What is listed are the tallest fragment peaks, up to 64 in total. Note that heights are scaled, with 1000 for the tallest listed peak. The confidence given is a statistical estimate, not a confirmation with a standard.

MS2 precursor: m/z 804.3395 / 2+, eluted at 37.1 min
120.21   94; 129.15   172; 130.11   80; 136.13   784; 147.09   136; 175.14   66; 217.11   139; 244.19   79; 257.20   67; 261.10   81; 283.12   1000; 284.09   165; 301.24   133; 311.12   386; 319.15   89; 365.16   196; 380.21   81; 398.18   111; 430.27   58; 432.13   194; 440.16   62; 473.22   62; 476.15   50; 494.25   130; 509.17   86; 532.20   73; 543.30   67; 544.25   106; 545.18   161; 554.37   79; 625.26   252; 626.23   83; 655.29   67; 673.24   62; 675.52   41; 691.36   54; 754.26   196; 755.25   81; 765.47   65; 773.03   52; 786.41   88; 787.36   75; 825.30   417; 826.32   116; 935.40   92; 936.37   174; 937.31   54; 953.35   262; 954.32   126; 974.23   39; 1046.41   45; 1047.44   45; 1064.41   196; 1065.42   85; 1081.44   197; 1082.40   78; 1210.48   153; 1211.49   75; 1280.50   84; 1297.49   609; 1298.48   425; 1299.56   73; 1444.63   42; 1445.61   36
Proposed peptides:
1. YFSEQQAEMESMK, 99%
Modified residues: none
Molecular formula: C68H102N16O25S2
Explained intensity: 68%
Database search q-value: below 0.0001
Measured neutral mass: 1606.664 Da
Labelled peaks: immonium F at 120.21, y1-H2O at 129.15, y1 at 147.09, y2-NH3 at 261.10, a2 at 283.12, b2 at 311.12, y3 at 365.16, b3-H2O at 380.21, b3 at 398.18, y4-H2O at 476.15, y4 at 494.25, b4-H2O at 509.17, y9-H2O++ at 532.20, y5 at 625.26, y5 isotope at 626.23, b5 at 655.29, y6 at 754.26, y6 isotope at 755.25, y7 at 825.30, y7 isotope at 826.32, y8-H2O at 935.40, y8-NH3 at 936.37, y8-NH3 isotope at 937.31, y8 at 953.35, y8 isotope at 954.32, y9-NH3 at 1064.41, y9-NH3 isotope at 1065.42, y9 at 1081.44, y9 isotope at 1082.40, y10 at 1210.48, y10 isotope at 1211.49, y11-NH3 at 1280.50, y11 at 1297.49, y11 isotope at 1298.48, y12 at 1444.63, y12 isotope at 1445.61

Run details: Sample species: Xenopus laevis. Sample conditions: material: egg extract; extract: biotinylated H3.3 N-terminal tail peptide pull-down, streptavidin beads. Protein cleavage by trypsin. The instrument in this experiment was Orbitrap Fusion; ions were fragmented by HCD. Expect fragment mass errors of up to 0.5 m/z.